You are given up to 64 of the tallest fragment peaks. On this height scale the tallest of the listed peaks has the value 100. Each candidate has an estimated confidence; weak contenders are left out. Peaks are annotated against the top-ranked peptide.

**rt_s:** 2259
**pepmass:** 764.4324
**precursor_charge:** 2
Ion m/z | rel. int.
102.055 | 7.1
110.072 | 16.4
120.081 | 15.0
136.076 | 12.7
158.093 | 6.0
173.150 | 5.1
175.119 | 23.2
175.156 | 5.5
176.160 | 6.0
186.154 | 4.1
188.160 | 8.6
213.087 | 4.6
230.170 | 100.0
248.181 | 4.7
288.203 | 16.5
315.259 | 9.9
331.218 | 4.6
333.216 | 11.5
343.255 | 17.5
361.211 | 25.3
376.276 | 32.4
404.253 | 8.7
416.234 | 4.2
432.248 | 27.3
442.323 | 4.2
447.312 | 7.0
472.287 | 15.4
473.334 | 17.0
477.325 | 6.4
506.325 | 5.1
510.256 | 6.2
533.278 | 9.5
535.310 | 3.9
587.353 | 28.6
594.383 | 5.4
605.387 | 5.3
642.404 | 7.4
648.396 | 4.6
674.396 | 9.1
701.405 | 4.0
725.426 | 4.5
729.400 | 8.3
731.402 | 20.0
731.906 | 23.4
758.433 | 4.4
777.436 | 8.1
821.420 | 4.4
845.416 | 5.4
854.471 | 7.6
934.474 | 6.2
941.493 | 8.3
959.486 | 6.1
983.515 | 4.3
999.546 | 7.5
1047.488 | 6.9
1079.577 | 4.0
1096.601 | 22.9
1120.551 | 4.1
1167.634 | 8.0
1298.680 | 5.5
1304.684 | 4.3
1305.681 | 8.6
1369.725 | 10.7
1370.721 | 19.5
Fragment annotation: 376.276 y1+ | 447.312 y2+ | 594.383 y3+ | 854.471 y5+ | 983.515 y6+ | 1096.601 y7+ | 331.218 b1+ | 674.396 b4+ | 934.474 b6+ | 1079.577 y7-NH3+ | 102.055 imm. E | 120.081 imm. F | 230.170 whole tag
Possible peptides:
1. [TMT6plex]-TTLEMEFAK[TMT6plex] (0.99)
Modifications: a TMT 6/10/11-plex tag on the N-terminus and a TMT 6/10/11-plex tag on K9; Calculated monoisotopic mass: 1526.8420 Da; Precursor mass error: +5.4 ppm; Intensity explained: 31%; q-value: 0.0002; Species: Homo sapiens; Observed mass: 1526.850 Da; Order not fixed by the main ion series: M5-E6

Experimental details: The specimen is from Homo sapiens. Sample details: run type: fraction series; material: synovial tissue; mixed groups: rheumatoid arthritis pools and osteoarthritis pools; extract: high pH reversed-phase peptide fraction. Proteins were cut into peptides with trypsin. The mass spectrometer used was Q Exactive, with HCD as the fragmentation method.